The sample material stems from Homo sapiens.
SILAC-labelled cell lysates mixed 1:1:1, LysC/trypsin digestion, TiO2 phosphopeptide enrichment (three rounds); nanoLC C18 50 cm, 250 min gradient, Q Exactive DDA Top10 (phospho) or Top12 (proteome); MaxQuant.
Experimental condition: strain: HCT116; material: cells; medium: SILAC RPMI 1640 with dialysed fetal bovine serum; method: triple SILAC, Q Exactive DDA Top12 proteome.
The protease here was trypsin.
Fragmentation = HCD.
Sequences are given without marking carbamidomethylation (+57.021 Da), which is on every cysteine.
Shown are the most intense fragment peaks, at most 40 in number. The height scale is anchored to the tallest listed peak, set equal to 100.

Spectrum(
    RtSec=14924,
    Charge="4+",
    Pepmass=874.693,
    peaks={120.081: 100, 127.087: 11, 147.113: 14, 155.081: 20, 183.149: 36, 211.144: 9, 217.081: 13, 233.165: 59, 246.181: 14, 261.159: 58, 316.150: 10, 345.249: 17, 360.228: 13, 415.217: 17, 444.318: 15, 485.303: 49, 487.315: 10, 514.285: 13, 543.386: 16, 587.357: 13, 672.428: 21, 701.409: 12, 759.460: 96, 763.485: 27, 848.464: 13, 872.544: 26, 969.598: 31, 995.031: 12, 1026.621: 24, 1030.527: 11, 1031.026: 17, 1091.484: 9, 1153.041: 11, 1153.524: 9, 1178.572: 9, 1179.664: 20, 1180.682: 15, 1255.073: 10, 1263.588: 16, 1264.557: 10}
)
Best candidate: LFVGGLNFNTDEQALEDHFSSFGPISEVVVVK isolated at M+1
Certainty: highly likely, 90%
Alternative assignments: none in contention
Bond coverage: 15 of 31 | Protein match: RNA-binding protein 3 (RBM3, P98179) | Location: 8-39
Fragment matches:
* 120.081 = imm(F)
* 759.460 = y7
* 233.165 = a2
* 261.159 = b2
* 485.303 = y9++
* 183.149 = PI-CO internal
* 969.598 = y9
* 872.544 = y8
* 1026.621 = y10
* 672.428 = y6
* 155.081 = GP internal
* 415.217 = SEVV internal
* 345.249 = y3
* 543.386 = y5
* 1263.588 = b23++
* 444.318 = y4
* 246.181 = y2
* 147.113 = y1
* 217.081 = TD internal
* 587.357 = b6
* 848.464 = b8
* 360.228 = b3
* 127.087 = GP-CO internal
* 1255.073 = b23-NH3++
* 316.150 = SEV internal
* 211.144 = PI internal
* 1178.572 = b11